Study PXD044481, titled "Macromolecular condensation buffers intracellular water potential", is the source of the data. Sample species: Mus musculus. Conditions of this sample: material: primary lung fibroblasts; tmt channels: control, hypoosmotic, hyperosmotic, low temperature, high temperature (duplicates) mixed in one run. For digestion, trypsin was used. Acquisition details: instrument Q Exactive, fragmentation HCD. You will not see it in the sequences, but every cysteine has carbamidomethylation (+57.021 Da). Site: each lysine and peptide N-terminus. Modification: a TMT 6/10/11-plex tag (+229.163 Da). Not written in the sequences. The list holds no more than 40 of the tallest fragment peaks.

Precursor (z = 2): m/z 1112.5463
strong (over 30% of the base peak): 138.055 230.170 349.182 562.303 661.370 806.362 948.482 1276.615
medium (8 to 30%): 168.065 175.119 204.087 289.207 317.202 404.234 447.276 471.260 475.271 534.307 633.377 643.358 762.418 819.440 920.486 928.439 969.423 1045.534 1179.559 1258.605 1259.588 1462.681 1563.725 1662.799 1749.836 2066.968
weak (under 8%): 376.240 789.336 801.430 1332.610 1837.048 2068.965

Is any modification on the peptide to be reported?
No, none to report.

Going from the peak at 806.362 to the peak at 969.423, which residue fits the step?
Taking the difference yields 163.061, in agreement with tyrosine (Y), residue mass 163.063.

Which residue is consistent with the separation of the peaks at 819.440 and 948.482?
With a residue mass of 129.043, glutamate (E) matches the gap of 129.042.

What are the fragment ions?
y12 1276.615
b8 948.482
y3 349.182
cleaved tag 230.170
b4 562.303
y8 806.362
b5 661.370
b3 475.271
y15 1563.725
a8 920.486
b6 762.418
b7 819.440
b2 404.234
y14 1462.681
b1 317.202
a5 633.377
y1 175.119
y9 969.423
a3 447.276
y11 1179.559
y12-H2O 1258.605
b5-H2O 643.358
a4 534.307
y16 1662.799
y12-NH3 1259.588
b9 1045.534
a1 289.207
internal PPLY 471.260
y17 1749.836
y8-NH3 789.336
a2 376.240
b7-H2O 801.430

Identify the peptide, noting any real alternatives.
1) SSASVTGEPPLYPTGSDSSR (secure)

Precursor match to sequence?
Theory gives m/z 1112.5502; the error is then -3.5 ppm.

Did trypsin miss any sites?
None were missed.

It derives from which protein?
Nuclear pore complex protein Nup214 (Nup214, Q80U93), residues 489 to 508.

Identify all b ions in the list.
b1, b2, b3, b4, b5, b6, b7, b8 and b9.